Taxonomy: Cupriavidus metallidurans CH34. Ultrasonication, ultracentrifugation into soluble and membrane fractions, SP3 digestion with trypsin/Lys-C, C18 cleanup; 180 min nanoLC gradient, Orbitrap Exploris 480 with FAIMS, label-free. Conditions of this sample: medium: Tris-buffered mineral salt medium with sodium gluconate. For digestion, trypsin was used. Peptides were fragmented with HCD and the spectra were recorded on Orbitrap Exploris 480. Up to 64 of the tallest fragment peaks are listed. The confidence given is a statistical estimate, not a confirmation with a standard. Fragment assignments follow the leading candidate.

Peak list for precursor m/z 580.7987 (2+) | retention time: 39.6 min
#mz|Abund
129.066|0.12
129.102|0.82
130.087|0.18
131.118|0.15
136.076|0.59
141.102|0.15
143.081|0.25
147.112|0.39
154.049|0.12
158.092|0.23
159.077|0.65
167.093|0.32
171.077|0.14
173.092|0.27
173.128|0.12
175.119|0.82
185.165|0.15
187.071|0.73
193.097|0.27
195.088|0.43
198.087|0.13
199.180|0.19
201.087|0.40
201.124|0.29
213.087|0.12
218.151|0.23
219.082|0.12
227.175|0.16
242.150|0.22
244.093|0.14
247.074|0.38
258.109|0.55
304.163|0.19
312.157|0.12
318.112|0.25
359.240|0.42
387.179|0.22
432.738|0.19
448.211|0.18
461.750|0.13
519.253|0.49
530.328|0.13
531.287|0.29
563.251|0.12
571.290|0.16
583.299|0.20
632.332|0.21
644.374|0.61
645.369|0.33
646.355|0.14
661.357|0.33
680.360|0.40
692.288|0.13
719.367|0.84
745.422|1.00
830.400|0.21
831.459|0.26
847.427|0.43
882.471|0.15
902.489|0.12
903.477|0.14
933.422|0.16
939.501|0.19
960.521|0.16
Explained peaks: 175.119 y1+ +R; 304.163 y2+ +E; 448.211 y4+ +SG; 519.253 y5+ +A; 632.332 y6+ +I; 719.367 y7+ +S; 847.427 y8+ +Q; 960.521 y9+ +L; 201.087 b2+ +EA; 158.092 y1-NH3+; 830.400 y8-NH3+; 173.092 a2+
Possible peptides:
#1 EALQSIASGER	near certain
PTMs: none; Theoretical neutral mass: 1159.5833 Da; Precursor mass error: -0.4 ppm; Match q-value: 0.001; Species: Cupriavidus metallidurans; Neutral mass: 1159.583 Da